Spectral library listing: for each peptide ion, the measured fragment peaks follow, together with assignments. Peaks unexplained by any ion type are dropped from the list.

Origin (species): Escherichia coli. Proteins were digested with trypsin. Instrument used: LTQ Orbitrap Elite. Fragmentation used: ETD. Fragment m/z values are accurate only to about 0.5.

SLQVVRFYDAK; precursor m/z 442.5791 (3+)
(202.13) 48 "z2"
(317.16) 158 "z3"
(346.21) 28 "c3"
(445.25) 1000 "c4"
(480.22) 75 "z4"
(544.33) 176 "c5"
(555.28) 237 "z9 2+"
(611.82) 135 "z10 2+"
(627.27) 56 "z5"
(700.42) 71 "c6"
(783.35) 149 "z6"
(847.46) 38 "c7"
(1010.50) 145 "c8"
(1196.52) 63 "c10"
Confidence: very high, 99%